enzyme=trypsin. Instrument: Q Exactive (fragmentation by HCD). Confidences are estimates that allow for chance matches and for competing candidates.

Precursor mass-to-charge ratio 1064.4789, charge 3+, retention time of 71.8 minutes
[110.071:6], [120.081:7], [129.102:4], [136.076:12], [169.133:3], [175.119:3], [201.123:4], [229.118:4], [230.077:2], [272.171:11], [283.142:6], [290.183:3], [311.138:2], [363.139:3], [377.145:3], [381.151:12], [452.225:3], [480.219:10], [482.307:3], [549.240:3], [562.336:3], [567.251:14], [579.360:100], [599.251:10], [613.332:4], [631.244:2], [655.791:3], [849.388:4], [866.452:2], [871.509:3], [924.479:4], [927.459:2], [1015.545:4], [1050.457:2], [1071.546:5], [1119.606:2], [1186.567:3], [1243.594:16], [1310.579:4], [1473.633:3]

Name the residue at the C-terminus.
R (arginine).

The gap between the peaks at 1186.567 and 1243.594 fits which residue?
With a residue mass of 57.021, glycine (G) matches the gap of 57.027.

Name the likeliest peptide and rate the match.
1) DQHVSPGQSNM[Oxidation]LYFDNVGDFTEDPPLPR | confident, 99%

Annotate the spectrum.
mz,ion
175.119,y1
272.171,y2
482.307,y4
579.360,y5
290.183,y5 2+
924.479,y8
1071.546,y9
1186.567,y10
1243.594,y11
381.151,b3
480.219,b4
567.251,b5
849.388,b8
1050.457,b10
599.251,b11 2+
1310.579,b12
655.791,b12 2+
1473.633,b13
562.336,y5-NH3
363.139,b3-H2O
549.240,b5-H2O
452.225,a4
230.077,internal DN
283.142,internal YF-CO
311.138,internal YF
377.145,internal FDN
110.071,immonium H
120.081,immonium F
136.076,immonium Y

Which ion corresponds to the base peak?
The peak at m/z 579.360 is the ion y5, which here means the last 5 residues (PPLPR), charge 1+.

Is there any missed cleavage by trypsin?
Count: 0.

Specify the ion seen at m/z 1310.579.
m/z: 1310.579 | Ion: b12 | Description: the first 12 residues (DQHVSPGQSNML), charge 1+